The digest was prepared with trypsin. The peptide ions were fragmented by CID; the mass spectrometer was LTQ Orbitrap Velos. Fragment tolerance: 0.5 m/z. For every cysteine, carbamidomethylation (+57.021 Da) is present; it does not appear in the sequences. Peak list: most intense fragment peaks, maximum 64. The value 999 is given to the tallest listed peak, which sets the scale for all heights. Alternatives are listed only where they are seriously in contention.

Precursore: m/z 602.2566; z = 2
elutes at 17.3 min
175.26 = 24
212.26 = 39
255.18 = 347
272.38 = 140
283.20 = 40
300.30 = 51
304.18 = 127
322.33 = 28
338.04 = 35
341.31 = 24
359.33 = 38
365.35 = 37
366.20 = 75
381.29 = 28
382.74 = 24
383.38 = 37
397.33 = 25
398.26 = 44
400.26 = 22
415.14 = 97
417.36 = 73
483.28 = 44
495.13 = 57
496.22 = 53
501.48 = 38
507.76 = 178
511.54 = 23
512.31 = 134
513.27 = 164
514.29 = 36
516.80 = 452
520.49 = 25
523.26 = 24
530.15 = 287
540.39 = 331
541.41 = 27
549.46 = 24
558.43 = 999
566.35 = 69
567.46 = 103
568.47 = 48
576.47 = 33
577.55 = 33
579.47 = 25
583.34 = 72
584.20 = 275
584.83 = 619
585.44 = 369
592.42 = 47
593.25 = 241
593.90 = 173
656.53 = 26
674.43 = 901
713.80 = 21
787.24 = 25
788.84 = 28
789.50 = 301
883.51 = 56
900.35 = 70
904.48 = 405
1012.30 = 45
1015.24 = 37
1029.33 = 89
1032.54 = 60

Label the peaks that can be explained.
175.26,y1
304.18,y2
417.36,y3
674.43,y5
789.50,y6
904.48,y7
1032.54,y8
516.80,y8^2
300.30,b3
415.14,b4
530.15,b5
787.24,b7
900.35,b8
1029.33,b9
400.26,y3-NH3
507.76,y8-H2O^2
283.20,b3-NH3
398.26,b4-NH3
512.31,b5-H2O
513.27,b5-NH3
1012.30,b9-NH3
272.38,a3
593.25,precursor-H2O^2
514.29,b5-NH3+i

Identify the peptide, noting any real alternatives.
1. GNQDDPCLER (almost certain, 99%)

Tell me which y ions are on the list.
y1, y2, y3, y5, y6, y7 and y8.

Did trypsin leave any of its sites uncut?
It has none.